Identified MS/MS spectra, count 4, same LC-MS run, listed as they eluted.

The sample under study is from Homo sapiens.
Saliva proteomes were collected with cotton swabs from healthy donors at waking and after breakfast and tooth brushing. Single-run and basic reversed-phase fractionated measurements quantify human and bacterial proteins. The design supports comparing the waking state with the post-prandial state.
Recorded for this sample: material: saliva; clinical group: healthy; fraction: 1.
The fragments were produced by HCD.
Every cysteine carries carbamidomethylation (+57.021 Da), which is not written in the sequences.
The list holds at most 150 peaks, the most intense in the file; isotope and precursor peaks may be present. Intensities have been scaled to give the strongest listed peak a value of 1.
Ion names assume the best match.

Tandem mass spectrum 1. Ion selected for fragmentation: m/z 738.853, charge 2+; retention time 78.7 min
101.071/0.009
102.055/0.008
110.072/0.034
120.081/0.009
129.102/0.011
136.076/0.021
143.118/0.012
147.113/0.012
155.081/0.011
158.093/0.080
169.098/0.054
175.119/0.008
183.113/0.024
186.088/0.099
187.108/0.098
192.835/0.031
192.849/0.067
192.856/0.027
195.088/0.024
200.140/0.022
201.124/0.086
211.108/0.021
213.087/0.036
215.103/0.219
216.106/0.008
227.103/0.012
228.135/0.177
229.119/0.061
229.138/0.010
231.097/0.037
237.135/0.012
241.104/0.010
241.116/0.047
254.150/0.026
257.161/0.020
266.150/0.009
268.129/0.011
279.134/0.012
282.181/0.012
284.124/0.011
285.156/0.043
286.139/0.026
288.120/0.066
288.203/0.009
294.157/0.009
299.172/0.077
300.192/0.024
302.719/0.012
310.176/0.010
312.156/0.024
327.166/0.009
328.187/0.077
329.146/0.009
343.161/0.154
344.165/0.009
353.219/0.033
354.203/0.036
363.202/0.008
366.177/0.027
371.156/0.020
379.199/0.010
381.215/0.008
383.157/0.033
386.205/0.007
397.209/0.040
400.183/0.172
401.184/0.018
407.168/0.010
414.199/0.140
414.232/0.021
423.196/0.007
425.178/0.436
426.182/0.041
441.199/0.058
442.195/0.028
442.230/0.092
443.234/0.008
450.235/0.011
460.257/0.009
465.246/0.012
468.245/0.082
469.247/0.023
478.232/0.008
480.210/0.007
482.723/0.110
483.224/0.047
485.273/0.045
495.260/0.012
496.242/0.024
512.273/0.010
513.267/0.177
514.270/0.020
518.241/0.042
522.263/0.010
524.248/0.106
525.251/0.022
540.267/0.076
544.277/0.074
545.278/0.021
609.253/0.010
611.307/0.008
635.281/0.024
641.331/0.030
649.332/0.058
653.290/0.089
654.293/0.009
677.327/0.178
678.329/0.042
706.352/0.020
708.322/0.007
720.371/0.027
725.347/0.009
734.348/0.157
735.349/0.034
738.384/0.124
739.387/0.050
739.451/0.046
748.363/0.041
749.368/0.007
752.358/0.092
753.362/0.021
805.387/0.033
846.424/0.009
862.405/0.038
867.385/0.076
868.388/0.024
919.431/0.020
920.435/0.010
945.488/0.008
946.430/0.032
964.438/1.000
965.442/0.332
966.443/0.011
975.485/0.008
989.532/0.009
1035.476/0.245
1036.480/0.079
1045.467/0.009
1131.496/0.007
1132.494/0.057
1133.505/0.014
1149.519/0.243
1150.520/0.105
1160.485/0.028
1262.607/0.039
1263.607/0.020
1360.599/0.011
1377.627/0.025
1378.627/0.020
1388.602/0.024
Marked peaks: 102.06 -> E immonium, 110.07 -> H immonium, 155.08 -> int. GP, 158.09 -> int. NA-CO, 169.10 -> int. AP, 186.09 -> int. NA, 187.11 -> a2, 195.09 -> int. HG, 200.14 -> int. IN-CO, 201.12 -> int. DI-CO, 213.09 -> y2-H2O, 215.10 -> b2, 216.11 -> b2+i, 228.14 -> int. IN, 229.12 -> int. DI, 229.14 -> int. IN+i, 231.10 -> y2, 237.14 -> int. VH, 284.12 -> int. APD, 288.12 -> y3, 294.16 -> int. VHG, 299.17 -> int. INA, 300.19 -> a3, 310.18 -> b3-H2O, 312.16 -> int. PDV, 328.19 -> b3, 343.16 -> int. DIN, 344.17 -> int. DIN+i, 366.18 -> int. EVH, 407.17 -> y4-H2O, 414.20 -> int. DINA, 414.23 -> a4, 423.20 -> int. EVHG, 425.18 -> y4, 426.18 -> y4+i, 441.20 -> int. PDVE, 442.23 -> b4, 443.23 -> b4+i, 465.25 -> int. VEVH, 482.72 -> y9^2, 483.22 -> y9^2+i, 485.27 -> a5, 495.26 -> b5-H2O, 496.24 -> b5-NH3, 513.27 -> b5, 514.27 -> b5+i, 518.24 -> y10^2, 524.25 -> y5, 525.25 -> y5+i, 540.27 -> int. PDVEV, 635.28 -> y6-H2O, 653.29 -> y6, 654.29 -> y6+i, 677.33 -> int. PDVEVH, 678.33 -> int. PDVEVH+i, 708.32 -> b7-NH3, 725.35 -> b7, 734.35 -> y7-H2O, 735.35 -> y7-H2O+i, 752.36 -> y7, 753.36 -> y7+i, 867.39 -> y8, 868.39 -> y8+i, 946.43 -> y9-H2O, 964.44 -> y9, 965.44 -> y9+i, 966.44 -> y9+2i, 1035.48 -> y10, 1036.48 -> y10+i, 1132.49 -> y11-NH3, 1133.51 -> y11-NH3+i, 1149.52 -> y11, 1150.52 -> y11+i, 1262.61 -> y12, 1263.61 -> y12+i, 1360.60 -> y13-NH3, 1377.63 -> y13, 1378.63 -> y13+i
Peptide: VDINAPDVEVHGPD (very high, 99%)
Mods: none
Intensity explained: 77%

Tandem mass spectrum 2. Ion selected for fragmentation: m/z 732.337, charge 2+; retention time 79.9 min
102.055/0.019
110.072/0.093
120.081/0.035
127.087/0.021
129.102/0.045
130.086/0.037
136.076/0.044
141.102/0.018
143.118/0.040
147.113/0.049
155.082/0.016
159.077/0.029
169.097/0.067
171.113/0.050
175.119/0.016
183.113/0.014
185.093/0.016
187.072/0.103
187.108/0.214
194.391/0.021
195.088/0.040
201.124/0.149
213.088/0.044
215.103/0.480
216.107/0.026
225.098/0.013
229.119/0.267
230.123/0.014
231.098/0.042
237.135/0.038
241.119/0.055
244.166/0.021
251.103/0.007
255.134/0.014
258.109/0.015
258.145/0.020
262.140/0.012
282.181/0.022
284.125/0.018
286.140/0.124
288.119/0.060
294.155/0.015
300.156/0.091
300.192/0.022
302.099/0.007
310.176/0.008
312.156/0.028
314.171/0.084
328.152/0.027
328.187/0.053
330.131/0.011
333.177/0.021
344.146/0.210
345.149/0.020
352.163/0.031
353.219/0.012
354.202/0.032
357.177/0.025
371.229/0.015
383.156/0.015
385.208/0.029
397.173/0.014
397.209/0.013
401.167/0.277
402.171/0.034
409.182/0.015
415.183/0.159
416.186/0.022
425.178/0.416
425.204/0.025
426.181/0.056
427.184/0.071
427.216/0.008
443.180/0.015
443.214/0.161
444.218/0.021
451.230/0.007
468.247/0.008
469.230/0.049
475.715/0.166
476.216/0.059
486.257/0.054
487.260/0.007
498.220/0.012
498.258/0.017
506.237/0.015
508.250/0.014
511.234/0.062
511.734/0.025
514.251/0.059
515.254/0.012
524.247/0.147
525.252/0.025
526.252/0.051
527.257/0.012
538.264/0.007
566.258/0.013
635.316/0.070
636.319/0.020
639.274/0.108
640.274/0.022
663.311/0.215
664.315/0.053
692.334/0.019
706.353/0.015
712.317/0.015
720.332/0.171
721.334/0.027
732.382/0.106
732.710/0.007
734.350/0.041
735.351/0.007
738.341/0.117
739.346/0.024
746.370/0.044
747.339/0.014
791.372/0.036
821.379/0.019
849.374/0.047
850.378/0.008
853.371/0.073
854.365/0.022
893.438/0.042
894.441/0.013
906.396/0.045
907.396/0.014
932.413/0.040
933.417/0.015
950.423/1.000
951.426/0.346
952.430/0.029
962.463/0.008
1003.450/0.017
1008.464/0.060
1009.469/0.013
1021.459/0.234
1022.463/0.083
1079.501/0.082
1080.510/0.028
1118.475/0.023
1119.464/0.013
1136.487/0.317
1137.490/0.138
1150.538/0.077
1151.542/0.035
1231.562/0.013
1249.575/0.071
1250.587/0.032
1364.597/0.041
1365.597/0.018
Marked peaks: 110.07 -> H immonium, 127.09 -> int. GP-CO, 141.10 -> int. AP-CO, 155.08 -> int. GP, 159.08 -> int. DA-CO, 169.10 -> int. AP, 187.07 -> int. DA, 187.11 -> a2, 195.09 -> int. HG, 201.12 -> int. DI-CO, 213.09 -> y2-H2O, 215.10 -> b2, 216.11 -> b2+i, 229.12 -> int. DI, 230.12 -> int. DI+i, 231.10 -> y2, 237.14 -> int. VH, 284.13 -> int. DAP, 288.12 -> y3, 294.16 -> int. VHG, 300.16 -> int. IDA, 300.19 -> a3, 310.18 -> b3-H2O, 312.16 -> int. PDV, 314.17 -> int. VDV, 328.19 -> b3, 330.13 -> int. DVD, 344.15 -> int. DID, 345.15 -> int. DID+i, 352.16 -> int. DVH, 397.21 -> int. IDAP, 409.18 -> int. DVHG, 415.18 -> int. DIDA, 416.19 -> int. DIDA+i, 425.18 -> y4, 425.20 -> b4-H2O, 426.18 -> y4+i, 427.18 -> y8^2, 443.21 -> b4, 444.22 -> b4+i, 451.23 -> int. VDVH, 475.72 -> y9^2, 476.22 -> y9^2+i, 486.26 -> a5, 487.26 -> a5+i, 506.24 -> y5-H2O, 511.23 -> y10^2, 511.73 -> y10^2+i, 514.25 -> b5, 515.25 -> b5+i, 524.25 -> y5, 525.25 -> y5+i, 526.25 -> int. PDVDV, 527.26 -> int. PDVDV+i, 639.27 -> y6, 640.27 -> y6+i, 663.31 -> int. PDVDVH, 664.32 -> int. PDVDVH+i, 720.33 -> y7-H2O, 721.33 -> y7-H2O+i, 738.34 -> y7, 739.35 -> y7+i, 853.37 -> y8, 932.41 -> y9-H2O, 933.42 -> y9-H2O+i, 950.42 -> y9, 951.43 -> y9+i, 952.43 -> y9+2i, 1003.45 -> y10-H2O, 1021.46 -> y10, 1022.46 -> y10+i, 1118.48 -> y11-H2O, 1136.49 -> y11, 1137.49 -> y11+i, 1231.56 -> y12-H2O, 1249.58 -> y12, 1250.59 -> y12+i, 1364.60 -> y13, 1365.60 -> y13+i
Peptide: VDIDAPDVDVHGPD (very high, 99%)
Mods: none
Intensity explained: 76%

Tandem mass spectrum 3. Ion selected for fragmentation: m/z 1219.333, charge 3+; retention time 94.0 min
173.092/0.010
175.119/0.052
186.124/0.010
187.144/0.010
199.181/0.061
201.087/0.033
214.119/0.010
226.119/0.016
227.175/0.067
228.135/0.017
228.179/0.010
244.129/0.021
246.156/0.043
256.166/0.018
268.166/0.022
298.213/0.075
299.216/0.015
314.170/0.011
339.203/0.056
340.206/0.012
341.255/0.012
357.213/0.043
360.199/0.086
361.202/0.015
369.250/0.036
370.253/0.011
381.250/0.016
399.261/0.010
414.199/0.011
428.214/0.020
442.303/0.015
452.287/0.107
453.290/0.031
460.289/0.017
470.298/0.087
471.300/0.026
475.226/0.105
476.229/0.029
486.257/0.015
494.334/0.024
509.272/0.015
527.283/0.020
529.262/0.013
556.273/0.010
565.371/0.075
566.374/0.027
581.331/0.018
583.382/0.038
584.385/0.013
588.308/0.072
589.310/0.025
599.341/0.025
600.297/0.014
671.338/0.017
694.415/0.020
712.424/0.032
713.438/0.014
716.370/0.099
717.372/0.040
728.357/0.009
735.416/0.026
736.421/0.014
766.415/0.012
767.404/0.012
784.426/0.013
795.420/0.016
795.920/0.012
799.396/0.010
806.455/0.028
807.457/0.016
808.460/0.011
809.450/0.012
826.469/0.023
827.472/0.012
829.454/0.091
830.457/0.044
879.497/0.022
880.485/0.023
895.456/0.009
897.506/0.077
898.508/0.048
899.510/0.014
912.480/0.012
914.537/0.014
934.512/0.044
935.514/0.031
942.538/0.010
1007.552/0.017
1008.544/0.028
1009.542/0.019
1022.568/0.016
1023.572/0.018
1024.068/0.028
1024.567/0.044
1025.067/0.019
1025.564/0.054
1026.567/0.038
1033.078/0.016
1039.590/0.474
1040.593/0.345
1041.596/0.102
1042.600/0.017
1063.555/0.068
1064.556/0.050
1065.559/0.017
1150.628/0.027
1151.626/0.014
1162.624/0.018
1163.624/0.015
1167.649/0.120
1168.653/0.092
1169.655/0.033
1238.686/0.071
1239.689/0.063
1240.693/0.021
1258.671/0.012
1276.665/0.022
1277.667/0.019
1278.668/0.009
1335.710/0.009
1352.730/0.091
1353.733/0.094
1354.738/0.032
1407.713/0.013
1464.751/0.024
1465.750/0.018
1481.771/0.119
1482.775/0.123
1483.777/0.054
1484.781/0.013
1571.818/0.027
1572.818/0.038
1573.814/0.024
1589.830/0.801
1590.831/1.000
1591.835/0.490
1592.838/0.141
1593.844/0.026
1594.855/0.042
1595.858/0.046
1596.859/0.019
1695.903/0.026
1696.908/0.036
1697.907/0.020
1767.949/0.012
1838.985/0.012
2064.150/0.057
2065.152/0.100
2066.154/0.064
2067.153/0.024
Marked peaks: 175.12 -> y1, 226.12 -> int. AAT-H2O, 244.13 -> int. AAT, 246.16 -> y2, 256.17 -> int. IAA, 298.21 -> int. IIA, 299.22 -> int. IIA+i, 339.20 -> int. QPI, 340.21 -> int. QPI+i, 357.21 -> int. IAAT, 360.20 -> y3, 361.20 -> y3+i, 369.25 -> int. IIAA, 370.25 -> int. IIAA+i, 414.20 -> int. IDNA, 428.21 -> int. IENA, 452.29 -> int. QPIL, 453.29 -> int. QPIL+i, 475.23 -> y4, 476.23 -> y4+i, 565.37 -> int. PILQI, 566.37 -> int. PILQI+i, 588.31 -> y5, 589.31 -> y5+i, 716.37 -> y6, 717.37 -> y6+i, 829.45 -> y7, 830.46 -> y7+i, 942.54 -> y8, 1022.57 -> y9-NH3, 1023.57 -> y19-H2O^2, 1024.07 -> y19-NH3^2, 1024.57 -> y19-NH3^2+i, 1025.07 -> y19-NH3^2+2i, 1039.59 -> y9, 1040.59 -> y9+i, 1041.60 -> y9+2i, 1042.60 -> y9+3i, 1150.63 -> y10-NH3, 1151.63 -> y10-NH3+i, 1167.65 -> y10, 1168.65 -> y10+i, 1169.66 -> y10+2i, 1238.69 -> y11, 1239.69 -> y11+i, 1240.69 -> y11+2i, 1335.71 -> y12-NH3, 1352.73 -> y12, 1353.73 -> y12+i, 1354.74 -> y12+2i, 1464.75 -> b12, 1465.75 -> b12+i, 1481.77 -> y13, 1482.78 -> y13+i, 1483.78 -> y13+2i, 1484.78 -> y13+3i, 1594.86 -> y14, 1595.86 -> y14+i, 1596.86 -> y14+2i, 1695.90 -> y15, 1696.91 -> b30-H2O^2, 2064.15 -> y19, 2065.15 -> y19+i, 2066.15 -> y19+2i, 2067.15 -> y19+3i
Peptide: SPYFKTIEDLRNKIIAATIENAQPILQIDNAR (very high, 99%)
Mods: none
Intensity explained: 47%

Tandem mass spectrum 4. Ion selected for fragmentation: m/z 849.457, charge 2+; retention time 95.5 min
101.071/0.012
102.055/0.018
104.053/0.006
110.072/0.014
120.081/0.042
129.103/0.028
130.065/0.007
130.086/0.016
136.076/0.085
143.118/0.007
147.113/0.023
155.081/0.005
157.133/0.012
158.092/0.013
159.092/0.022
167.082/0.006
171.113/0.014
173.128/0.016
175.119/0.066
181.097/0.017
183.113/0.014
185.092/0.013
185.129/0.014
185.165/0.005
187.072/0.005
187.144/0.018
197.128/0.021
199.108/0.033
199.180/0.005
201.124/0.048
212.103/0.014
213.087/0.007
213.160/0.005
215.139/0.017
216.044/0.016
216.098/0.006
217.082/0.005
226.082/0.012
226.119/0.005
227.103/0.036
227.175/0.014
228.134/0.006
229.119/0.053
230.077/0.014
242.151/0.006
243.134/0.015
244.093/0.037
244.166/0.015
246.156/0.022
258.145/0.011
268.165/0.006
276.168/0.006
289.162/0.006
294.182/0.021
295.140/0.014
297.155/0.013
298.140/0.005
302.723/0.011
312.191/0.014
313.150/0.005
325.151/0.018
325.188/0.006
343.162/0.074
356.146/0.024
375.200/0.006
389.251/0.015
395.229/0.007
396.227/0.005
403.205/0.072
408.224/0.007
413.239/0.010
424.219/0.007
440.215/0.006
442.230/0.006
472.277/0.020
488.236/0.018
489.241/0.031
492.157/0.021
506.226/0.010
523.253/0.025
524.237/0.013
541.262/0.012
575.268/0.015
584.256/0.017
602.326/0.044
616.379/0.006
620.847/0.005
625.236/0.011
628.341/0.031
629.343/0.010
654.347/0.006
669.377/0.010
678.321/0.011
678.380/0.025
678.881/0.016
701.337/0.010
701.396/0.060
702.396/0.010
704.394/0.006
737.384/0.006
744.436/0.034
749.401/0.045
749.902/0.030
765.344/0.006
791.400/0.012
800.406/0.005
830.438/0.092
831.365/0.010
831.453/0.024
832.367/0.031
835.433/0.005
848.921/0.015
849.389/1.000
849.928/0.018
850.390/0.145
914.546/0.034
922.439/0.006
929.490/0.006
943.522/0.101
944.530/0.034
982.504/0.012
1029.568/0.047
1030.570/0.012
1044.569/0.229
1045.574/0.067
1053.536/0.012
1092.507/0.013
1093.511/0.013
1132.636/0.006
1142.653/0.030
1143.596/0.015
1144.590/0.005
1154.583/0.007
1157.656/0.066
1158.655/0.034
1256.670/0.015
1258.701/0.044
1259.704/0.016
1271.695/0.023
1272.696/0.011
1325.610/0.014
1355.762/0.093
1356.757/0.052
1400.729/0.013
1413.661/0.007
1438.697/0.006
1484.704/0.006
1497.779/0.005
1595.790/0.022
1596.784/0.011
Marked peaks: 102.06 -> E immonium, 158.09 -> y1-NH3, 171.11 -> int. PT-CO, 175.12 -> y1, 181.10 -> int. PT-H2O, 185.17 -> int. VL-CO, 187.14 -> int. TL-CO, 197.13 -> int. TL-H2O, 199.11 -> int. PT, 201.12 -> a2, 212.10 -> int. NP, 213.16 -> int. VL, 215.14 -> int. TL, 216.10 -> int. NE-CO, 226.08 -> int. NE-H2O, 228.13 -> int. LN, 229.12 -> b2, 230.08 -> int. DN, 243.13 -> int. LE, 244.09 -> int. NE, 246.16 -> y2, 294.18 -> int. PTL-H2O, 295.14 -> int. NPT-H2O, 312.19 -> int. PTL, 313.15 -> int. NPT, 325.15 -> b3-H2O, 343.16 -> b3, 375.20 -> y3, 413.24 -> int. PTLT, 440.22 -> b4, 489.24 -> y4, 523.25 -> b5-H2O, 524.24 -> b5-NH3, 541.26 -> b5, 602.33 -> y5, 620.85 -> y11-H2O^2, 654.35 -> b6, 669.38 -> y12-H2O^2, 678.38 -> y12^2, 678.88 -> y12^2+i, 701.40 -> y6, 702.40 -> y6+i, 737.38 -> b7-H2O, 830.44 -> y7, 943.52 -> y8, 944.53 -> y8+i, 1044.57 -> y9, 1045.57 -> y9+i, 1157.66 -> y10, 1158.66 -> y10+i, 1258.70 -> y11, 1259.70 -> y11+i, 1355.76 -> y12, 1356.76 -> y12+i
Peptide: LDNPTLTLEVLNEAR (very high, 99%)
Mods: none
Intensity explained: 40%